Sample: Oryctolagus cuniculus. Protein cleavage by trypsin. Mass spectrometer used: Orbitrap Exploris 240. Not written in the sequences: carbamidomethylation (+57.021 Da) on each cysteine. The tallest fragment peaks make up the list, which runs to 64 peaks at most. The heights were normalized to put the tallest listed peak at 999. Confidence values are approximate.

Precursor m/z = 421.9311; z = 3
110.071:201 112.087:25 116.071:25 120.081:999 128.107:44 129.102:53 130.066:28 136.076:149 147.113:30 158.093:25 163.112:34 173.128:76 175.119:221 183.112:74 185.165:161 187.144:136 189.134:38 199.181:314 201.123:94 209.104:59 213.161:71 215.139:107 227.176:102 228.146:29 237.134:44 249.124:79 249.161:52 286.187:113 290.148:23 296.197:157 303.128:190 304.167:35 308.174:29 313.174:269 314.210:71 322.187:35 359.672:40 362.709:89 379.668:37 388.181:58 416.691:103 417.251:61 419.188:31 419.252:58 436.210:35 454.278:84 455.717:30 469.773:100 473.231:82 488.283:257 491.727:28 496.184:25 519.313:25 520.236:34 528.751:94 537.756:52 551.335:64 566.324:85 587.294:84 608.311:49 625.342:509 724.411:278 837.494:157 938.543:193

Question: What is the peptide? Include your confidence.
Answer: ILVTLVHALER (secure, 99%)

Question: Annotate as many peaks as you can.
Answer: 175.119 is y1; 488.283 is y4; 625.342 is y5; 313.174 is y5^2; 724.411 is y6; 362.709 is y6^2; 837.494 is y7; 419.252 is y7^2; 938.543 is y8; 469.773 is y8^2; 519.313 is y9^2; 227.176 is b2; 158.093 is y1-17; 608.311 is y5-17; 199.181 is a2; 173.128 is int(VT-28); 183.112 is int(VT-18); 185.165 is int(LV-28); 187.144 is int(TL-28); 201.123 is int(VT); 209.104 is int(HA); 213.161 is int(LV); 215.139 is int(TL); 237.134 is int(VH); 296.197 is int(LVT-18); 308.174 is int(VHA); 314.210 is int(LVT); 322.187 is int(HAL); 110.071 is imm(H); 112.087 is imm(R-17)

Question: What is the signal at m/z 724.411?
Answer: The peak at m/z 724.411 is the ion y6, which here means the last 6 residues (VHALER), charge 1+.

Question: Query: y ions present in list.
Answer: y1, y4, y5, y6, y7, y8 and y9.

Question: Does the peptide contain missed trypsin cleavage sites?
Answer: Zero missed sites.